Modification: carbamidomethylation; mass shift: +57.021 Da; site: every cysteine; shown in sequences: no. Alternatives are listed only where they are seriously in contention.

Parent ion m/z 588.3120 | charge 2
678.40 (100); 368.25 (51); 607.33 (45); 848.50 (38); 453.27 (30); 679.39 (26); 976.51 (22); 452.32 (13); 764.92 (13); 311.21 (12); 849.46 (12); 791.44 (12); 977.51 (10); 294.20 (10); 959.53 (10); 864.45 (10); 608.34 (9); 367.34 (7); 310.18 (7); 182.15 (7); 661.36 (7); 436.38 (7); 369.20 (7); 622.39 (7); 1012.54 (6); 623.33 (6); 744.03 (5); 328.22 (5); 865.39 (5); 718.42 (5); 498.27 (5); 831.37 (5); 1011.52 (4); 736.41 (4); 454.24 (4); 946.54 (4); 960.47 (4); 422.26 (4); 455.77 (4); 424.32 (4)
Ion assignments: 294.20 -> y2 +FK, 422.26 -> y3 +Q, 607.33 -> y5 +AN, 678.40 -> y6 +A, 791.44 -> y7 +L, 848.50 -> y8 +G, 976.51 -> y9 +Q, 328.22 -> b3 +QAQ, 498.27 -> b5 +GL, 661.36 -> y6-NH3, 831.37 -> y8-NH3, 959.53 -> y9-NH3, 182.15 -> b2-H2O, 310.18 -> b3-H2O, 311.21 -> b3-NH3, 368.25 -> b4-NH3, 622.39 -> b7-H2O, 736.41 -> b8-H2O, 864.45 -> b9-H2O, 1011.52 -> b10-H2O, 1012.54 -> b10-NH3, 369.20 -> b4-NH3 13C, 608.34 -> y5 13C, 679.39 -> y6 13C, 849.46 -> y8 13C, 960.47 -> y9-NH3 13C, 977.51 -> y9 13C
Suggested sequence: QAQGLAANQFK, 99%
Formula: C51H82N16O16 | Theoretical neutral mass: 1174.6095 Da | Precursor error: -0.0 ppm | Matched intensity: 80% | Cleavages seen: 7 of 10 | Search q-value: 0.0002 | Source protein: Outer membrane protein (Bd2767, Q6MJK8) | Organism: Bdellovibrio bacteriovorus | Precursor neutral mass: 1174.609 Da | Residues whose order the peaks leave open: Q1-A2, A7-N8, F10-K11

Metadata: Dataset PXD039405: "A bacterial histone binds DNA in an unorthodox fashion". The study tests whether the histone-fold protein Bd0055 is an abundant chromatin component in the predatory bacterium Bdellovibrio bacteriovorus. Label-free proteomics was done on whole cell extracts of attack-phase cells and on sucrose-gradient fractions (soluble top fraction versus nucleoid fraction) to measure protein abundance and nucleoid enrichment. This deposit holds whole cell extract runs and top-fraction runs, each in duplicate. Experimental condition: organism: Bdellovibrio bacteriovorus; material: cells; extract: sucrose gradient top fraction (soluble cytosolic proteins); method: LTQ Orbitrap Velos, CID, 120 min stepped gradient. The proteins had been digested by trypsin. Fragmentation: CID. Fragment m/z values are accurate only to about 0.5.